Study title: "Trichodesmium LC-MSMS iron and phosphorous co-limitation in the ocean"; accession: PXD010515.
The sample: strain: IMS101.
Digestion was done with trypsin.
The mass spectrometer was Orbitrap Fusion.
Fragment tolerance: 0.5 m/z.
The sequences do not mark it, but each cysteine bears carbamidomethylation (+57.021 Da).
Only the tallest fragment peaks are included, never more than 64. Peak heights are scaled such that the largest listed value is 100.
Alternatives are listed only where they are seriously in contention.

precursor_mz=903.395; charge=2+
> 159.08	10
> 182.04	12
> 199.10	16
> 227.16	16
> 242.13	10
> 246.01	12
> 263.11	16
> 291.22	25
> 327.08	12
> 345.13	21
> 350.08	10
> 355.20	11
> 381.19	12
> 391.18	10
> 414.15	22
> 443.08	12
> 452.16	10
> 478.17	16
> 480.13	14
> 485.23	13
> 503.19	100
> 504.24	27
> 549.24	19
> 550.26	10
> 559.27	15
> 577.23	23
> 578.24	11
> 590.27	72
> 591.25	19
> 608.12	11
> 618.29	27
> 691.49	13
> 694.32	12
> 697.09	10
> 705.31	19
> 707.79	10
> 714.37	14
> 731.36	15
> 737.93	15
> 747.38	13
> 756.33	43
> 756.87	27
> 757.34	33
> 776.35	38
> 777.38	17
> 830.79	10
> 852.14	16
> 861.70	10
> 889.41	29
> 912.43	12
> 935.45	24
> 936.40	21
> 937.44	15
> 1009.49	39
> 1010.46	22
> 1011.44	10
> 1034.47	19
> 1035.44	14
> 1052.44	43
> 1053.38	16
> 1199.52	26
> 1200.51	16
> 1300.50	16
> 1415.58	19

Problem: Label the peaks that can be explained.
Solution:
y5: 590.27
y6: 705.31
y7: 776.35
y8: 889.41
y9: 1052.44
y10: 1199.52
y11: 1300.50
y12: 1415.58
b2: 263.11
b3: 391.18
y9-H2O: 1034.47
a4: 478.17
y5 M+1: 591.25
y7 M+1: 777.38
y9 M+1: 1053.38
y10 M+1: 1200.51

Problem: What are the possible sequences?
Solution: DM[Oxidation]QDTFYLADGNLMR - 99%

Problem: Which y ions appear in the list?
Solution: y5, y6, y7, y8, y9, y10, y11 and y12.

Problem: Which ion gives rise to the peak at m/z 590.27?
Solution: Ion y5 is the peak at m/z 590.27: the last 5 residues (GNLMR), charge 1+.

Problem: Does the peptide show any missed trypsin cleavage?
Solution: The peptide contains none.

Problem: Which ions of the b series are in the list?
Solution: b2 and b3.